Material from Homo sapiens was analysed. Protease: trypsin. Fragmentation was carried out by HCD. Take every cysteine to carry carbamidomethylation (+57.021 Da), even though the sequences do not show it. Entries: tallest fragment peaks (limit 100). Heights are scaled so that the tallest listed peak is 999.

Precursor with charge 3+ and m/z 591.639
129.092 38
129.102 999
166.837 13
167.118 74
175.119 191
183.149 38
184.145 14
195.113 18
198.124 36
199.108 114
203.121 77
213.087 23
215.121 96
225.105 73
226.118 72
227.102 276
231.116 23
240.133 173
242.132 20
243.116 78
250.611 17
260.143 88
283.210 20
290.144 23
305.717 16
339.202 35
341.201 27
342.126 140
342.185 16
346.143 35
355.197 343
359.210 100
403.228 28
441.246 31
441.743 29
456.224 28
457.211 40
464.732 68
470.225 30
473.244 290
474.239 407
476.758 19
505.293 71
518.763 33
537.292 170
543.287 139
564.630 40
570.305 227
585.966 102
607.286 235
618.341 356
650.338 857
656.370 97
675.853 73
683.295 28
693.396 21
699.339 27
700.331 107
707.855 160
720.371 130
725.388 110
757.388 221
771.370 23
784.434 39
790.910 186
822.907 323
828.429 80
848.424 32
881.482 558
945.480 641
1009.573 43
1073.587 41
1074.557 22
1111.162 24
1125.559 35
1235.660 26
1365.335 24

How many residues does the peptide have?
Number of residues: 15.

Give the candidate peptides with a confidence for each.
KMVDPEKPQLGM(+15.99)IDR (confidence 99%)

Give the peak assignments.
{"650.338": "y11²⁺", "945.480": "y8", "881.482": "y8-CH4SO", "474.239": "b4", "618.341": "y11-CH4SO²⁺", "355.197": "int PEK", "822.907": "y14²⁺", "473.244": "y8²⁺", "227.102": "int PE", "607.286": "y5", "570.305": "precursor-CH4SO³⁺", "757.388": "y13²⁺", "175.119": "y1", "790.910": "y14-CH4SO²⁺", "537.292": "y9²⁺", "707.855": "y12²⁺", "543.287": "y5-CH4SO", "720.371": "y6", "199.108": "int PE-CO", "725.388": "y13-CH4SO²⁺", "700.331": "b6", "585.966": "precursor-NH3³⁺", "359.210": "b3", "656.370": "y6-CH4SO", "260.143": "b2", "828.429": "b7", "243.116": "b2-NH3", "203.121": "int MV-CO", "675.853": "y12-CH4SO²⁺", "226.118": "int PQ", "505.293": "y9-CH4SO²⁺", "464.732": "y8-NH3²⁺", "1009.573": "y9-CH4SO", "1073.587": "y9", "457.211": "b4-NH3", "784.434": "y7-CH4SO", "198.124": "int PQ-CO", "346.143": "int MVD", "339.202": "int PQL", "518.763": "b9-NH3²⁺", "848.424": "y7", "441.246": "y8-CH4SO²⁺", "470.225": "int DPEK", "403.228": "y3", "456.224": "b4-H2O", "699.339": "y12-NH3²⁺", "341.201": "b3-H2O", "213.087": "int DP", "231.116": "int MV", "290.144": "y2", "693.396": "int PEKPQL", "242.132": "b2-H2O", "342.185": "b3-NH3"}